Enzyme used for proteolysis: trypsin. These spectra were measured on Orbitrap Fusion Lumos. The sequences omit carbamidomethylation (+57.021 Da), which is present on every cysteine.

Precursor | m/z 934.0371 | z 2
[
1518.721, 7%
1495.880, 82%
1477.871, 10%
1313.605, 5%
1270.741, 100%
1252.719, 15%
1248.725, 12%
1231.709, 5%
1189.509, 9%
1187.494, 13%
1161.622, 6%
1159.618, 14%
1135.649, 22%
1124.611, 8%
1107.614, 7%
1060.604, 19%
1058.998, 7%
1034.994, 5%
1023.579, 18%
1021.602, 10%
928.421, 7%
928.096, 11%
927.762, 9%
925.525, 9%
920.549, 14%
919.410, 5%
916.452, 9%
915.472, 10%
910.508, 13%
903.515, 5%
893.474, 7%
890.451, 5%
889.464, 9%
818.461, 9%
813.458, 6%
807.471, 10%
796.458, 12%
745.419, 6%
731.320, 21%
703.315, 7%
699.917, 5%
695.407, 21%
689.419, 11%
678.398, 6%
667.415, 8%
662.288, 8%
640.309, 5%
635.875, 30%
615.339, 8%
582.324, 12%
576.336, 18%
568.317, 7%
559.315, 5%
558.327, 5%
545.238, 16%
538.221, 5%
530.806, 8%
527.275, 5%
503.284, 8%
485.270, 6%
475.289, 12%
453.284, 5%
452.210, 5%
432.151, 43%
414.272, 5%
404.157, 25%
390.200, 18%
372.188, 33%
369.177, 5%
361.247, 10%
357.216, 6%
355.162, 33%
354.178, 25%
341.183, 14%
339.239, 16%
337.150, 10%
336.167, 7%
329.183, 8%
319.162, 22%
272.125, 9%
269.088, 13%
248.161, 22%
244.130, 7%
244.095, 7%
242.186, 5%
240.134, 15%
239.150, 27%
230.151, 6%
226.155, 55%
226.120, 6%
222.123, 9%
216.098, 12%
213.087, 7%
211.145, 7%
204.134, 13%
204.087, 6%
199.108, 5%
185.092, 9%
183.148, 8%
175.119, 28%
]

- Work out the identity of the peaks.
  y2 +TK at 248.161, y3 +L at 361.247, y4 +N at 475.289, y5 +T at 576.336, y6 +I at 689.419, y7 +E at 818.461, y9 +KN at 1060.604, y9++ at 530.806, y11 +PL at 1270.741, y11++ at 635.875, y12++ +K at 699.917, y13 +P at 1495.880, b3 +QKD at 372.188, b7 at 807.471, y2-H2O at 230.151, y5-H2O at 558.327, y5-NH3 at 559.315, y8-NH3 at 915.472, y11-H2O at 1252.719, y13-H2O at 1477.871, b2-H2O at 239.150, b2-NH3 at 240.134, b3-H2O at 354.178, b3-NH3 at 355.162, b4-NH3 at 452.210, b10-NH3 at 1161.622, b13-NH3++ at 745.419, parent-NH3++ at 925.525, int. PL-CO at 183.148, int. DP-CO at 185.092, int. PL at 211.145, int. DP at 213.087, int. TN at 216.098, int. PK at 226.155, int. LK at 242.186, int. NE at 244.095, int. KD at 244.130, int. ITN at 329.183, int. KPL at 339.239, int. KDP at 341.183, int. PLKN at 453.284, int. LKNE at 485.270, int. PLKNE at 582.324, int. PLKNEI at 695.407

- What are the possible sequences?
  - QKDPKPLKNEITNLTK 99%

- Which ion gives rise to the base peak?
  m/z: 1270.741 | Ion: y11 | Description: the last 11 residues (PLKNEITNLTK), charge 1+

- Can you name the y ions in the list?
  y2, y3, y4, y5, y6, y7, y9, y11, y12 and y13.

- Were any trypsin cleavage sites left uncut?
  No cut occurred after K2 and K8, so the count is 2.

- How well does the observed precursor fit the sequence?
  With a calculated m/z of 934.0360, the error comes to +1.2 ppm.